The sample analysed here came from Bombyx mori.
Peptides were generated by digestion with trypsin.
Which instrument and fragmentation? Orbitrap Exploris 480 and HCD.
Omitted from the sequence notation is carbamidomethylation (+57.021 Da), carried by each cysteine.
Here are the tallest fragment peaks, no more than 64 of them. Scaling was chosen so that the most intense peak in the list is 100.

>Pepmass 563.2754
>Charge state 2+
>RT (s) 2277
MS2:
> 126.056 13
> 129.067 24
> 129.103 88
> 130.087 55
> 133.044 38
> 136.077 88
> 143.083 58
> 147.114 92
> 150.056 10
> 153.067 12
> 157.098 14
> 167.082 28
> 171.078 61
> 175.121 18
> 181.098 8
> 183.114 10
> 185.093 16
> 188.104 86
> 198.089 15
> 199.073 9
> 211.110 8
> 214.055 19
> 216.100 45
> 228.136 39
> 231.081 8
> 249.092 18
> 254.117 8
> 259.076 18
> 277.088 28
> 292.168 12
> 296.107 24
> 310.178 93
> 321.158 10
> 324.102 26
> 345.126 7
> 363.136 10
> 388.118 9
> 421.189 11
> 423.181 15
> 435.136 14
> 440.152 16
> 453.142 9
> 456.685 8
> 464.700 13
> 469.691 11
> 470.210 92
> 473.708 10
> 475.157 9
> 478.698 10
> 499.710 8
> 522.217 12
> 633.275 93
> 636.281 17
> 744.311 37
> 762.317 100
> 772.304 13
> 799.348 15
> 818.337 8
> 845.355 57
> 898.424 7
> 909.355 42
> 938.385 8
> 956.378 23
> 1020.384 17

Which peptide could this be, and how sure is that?
LNVYSQCNK - 0.99

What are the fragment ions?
{"129.103": "y1-H2O", "130.087": "y1-NH3", "133.044": "C(cam) immonium", "136.077": "Y immonium", "147.114": "y1", "211.110": "b2-NH3", "228.136": "b2", "310.178": "b3-NH3", "421.189": "y3", "636.281": "y5", "799.348": "y6"}
Probable second peptide in the scan: NTM(+15.99)EYCYK [z=2] - b2 216.100, b3 363.136, y3 470.210, y4 633.275, y5 762.317, y6 909.355